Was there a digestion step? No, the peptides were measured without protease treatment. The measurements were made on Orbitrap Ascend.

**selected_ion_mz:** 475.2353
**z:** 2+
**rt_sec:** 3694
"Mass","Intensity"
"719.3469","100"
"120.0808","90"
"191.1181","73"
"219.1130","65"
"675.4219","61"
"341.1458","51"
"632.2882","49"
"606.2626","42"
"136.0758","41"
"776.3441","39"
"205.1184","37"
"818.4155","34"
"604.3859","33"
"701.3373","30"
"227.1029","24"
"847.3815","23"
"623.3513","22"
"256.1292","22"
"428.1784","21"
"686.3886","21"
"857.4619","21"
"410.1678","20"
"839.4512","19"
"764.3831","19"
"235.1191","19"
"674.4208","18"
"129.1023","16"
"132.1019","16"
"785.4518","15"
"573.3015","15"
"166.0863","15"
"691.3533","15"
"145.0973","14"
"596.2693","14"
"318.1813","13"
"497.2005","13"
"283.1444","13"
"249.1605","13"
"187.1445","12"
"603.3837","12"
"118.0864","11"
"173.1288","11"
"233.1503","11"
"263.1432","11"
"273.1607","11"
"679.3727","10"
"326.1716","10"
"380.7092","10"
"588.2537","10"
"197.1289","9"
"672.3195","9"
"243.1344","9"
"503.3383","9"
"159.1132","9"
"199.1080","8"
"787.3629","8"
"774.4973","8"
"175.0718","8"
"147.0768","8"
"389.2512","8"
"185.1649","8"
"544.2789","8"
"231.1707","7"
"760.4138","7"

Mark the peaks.
118.0864 y1 +V | 205.1184 y2 +S | 632.2882 y6 | 219.1130 b2 +FA | 318.1813 b3 +V | 544.2789 b5 +PE | 191.1181 a2 | 326.1716 int(VPE) | 341.1458 int(PEN) | 428.1784 int(PENS) | 120.0808 immonium F

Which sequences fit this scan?
FAVPENSSV, probability 99%

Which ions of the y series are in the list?
y1, y2 and y6.

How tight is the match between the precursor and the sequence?
Calculated m/z: 475.2349; error: +0.8 ppm.

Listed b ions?
b2, b3 and b5.